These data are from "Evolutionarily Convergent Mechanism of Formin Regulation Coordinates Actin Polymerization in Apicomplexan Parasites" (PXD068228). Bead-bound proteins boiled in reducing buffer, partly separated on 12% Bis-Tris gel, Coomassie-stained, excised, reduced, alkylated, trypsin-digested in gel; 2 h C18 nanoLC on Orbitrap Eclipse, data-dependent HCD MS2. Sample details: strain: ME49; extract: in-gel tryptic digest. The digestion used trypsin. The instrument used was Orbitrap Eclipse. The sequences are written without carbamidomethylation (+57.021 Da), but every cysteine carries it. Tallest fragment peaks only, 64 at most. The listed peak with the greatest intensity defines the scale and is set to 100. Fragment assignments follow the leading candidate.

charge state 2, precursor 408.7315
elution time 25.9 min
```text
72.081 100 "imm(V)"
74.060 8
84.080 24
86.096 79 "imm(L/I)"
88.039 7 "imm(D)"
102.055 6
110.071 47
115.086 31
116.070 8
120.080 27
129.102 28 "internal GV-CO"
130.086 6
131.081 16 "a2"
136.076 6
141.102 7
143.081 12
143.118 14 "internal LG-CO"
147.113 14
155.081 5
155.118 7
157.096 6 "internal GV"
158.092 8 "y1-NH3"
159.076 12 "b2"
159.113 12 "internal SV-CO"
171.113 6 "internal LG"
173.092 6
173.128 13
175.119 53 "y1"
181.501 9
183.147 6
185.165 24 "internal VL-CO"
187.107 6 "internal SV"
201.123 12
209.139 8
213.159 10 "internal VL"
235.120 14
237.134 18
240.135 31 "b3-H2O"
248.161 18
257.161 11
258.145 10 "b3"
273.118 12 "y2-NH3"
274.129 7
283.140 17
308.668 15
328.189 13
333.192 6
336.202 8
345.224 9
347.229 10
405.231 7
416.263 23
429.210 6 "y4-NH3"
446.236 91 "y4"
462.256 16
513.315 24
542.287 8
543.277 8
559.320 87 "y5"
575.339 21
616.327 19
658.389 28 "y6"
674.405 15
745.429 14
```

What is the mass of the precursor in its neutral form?
Taking the proton mass 1.00728 off the m/z and then multiplying by 2 gives 815.448 Da.

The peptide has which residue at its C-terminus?
Arginine, written R.

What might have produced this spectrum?
ASVLGVDR
Posterior probability: 99%
Likely interfering peptide: AAVIDVTK, charge 2, m/z 408.75; its peaks: 143.08 = b2 | 147.11 = y1 | 248.16 = y2 | 347.23 = y3 | 462.26 = y4 | 575.34 = y5 | 674.41 = y6